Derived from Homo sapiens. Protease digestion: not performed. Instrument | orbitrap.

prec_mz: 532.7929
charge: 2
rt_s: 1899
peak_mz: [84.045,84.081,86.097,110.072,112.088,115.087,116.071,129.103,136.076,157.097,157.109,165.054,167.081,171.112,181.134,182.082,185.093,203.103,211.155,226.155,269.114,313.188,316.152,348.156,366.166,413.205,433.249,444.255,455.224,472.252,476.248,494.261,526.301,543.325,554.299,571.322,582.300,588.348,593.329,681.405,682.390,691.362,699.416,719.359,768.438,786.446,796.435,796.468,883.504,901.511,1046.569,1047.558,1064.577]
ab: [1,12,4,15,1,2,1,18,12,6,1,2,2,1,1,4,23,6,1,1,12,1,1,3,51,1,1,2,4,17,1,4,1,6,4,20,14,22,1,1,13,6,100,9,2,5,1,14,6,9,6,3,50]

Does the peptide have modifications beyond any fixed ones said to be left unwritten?
No, nothing to report.

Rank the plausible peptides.
RVSEVKPSY
Conf.: 99%
Could also be: none in contention

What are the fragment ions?
84.045: immonium E-H2O, 84.081: immonium K-NH3, 112.088: immonium R-NH3, 136.076: immonium Y, 157.097: int(PS-CO), 167.081: int(PS-H2O), 182.082: y(1), 185.093: int(PS), 226.155: int(KP), 269.114: y(2), 313.188: int(KPS), 316.152: int(VSE), 348.156: y(3)-H2O, 366.166: y(3), 433.249: b(8)-H2O++, 444.255: a(4), 455.224: b(4)-NH3, 472.252: b(4), 476.248: y(4)-H2O, 494.261: y(4), 543.325: a(5), 554.299: b(5)-NH3, 571.322: b(5), 593.329: y(5), 681.405: b(6)-H2O, 682.390: b(6)-NH3, 699.416: b(6), 796.468: b(7), 883.504: b(8), 1064.577: parent

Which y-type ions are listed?
y1, y2, y3, y4 and y5.

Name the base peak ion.
The m/z 699.416 peak is b(6), meaning the first 6 residues (RVSEVK), charge 1+.